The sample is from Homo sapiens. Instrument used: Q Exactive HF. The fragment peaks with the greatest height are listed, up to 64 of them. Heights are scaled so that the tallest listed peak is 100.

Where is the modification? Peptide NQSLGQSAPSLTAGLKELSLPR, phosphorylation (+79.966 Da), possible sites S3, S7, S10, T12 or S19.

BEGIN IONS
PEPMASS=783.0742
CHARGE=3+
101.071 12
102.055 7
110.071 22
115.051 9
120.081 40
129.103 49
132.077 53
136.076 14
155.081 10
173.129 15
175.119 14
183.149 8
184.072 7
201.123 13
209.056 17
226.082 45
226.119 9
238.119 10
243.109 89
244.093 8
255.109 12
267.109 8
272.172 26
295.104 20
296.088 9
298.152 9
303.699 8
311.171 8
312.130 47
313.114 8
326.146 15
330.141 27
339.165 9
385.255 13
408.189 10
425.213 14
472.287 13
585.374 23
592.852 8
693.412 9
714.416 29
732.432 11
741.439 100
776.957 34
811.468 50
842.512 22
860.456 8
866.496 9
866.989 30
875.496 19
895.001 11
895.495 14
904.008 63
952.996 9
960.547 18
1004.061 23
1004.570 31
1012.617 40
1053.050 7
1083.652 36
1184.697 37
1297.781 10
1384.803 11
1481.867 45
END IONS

The modification lies on S7, hence NQSLGQS[Phospho]APSLTAGLKELSLPR. y14++ at 741.439, y15++ at 776.957 and y14 at 1481.867 can be explained by S7 but not by S10. Agreement with b3 at 330.141, y16++ at 860.456 and y18++ at 952.996 is found for S7 but not for S3. The fragment evidence, y14++ at 741.439, y11 at 1184.697 and y14 at 1481.867, agrees with S7 but not with T12.

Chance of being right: 99%
Annotation: y14++ at 741.439, b2 at 243.109, y18-H3PO4++ at 904.008, y16-H3PO4++ at 811.468, b3-H2O at 312.130, y14 at 1481.867, b2-NH3 at 226.082, y9 at 1012.617, y11 at 1184.697, y10 at 1083.652, y15++ at 776.957, y20-H3PO4++ iso1 at 1004.570, y6 at 714.416, b3 at 330.141, y2 at 272.172, y5 at 585.374, y20-H3PO4++ at 1004.061, y7 at 842.512, y17-H3PO4++ at 875.496, y19-H3PO4++ at 960.547, internal SL-CO at 173.129, b4-H2O at 425.213, y1 at 175.119, internal SL at 201.123, y3 at 385.255, y4 at 472.287, immonium Q at 101.071, y13 at 1384.803, y14-H2O++ at 732.432, y12 at 1297.781, y18++ at 952.996, y11++ at 592.852, b3-NH3 at 313.114, y16++ at 860.456, immonium E at 102.055, y20++ at 1053.050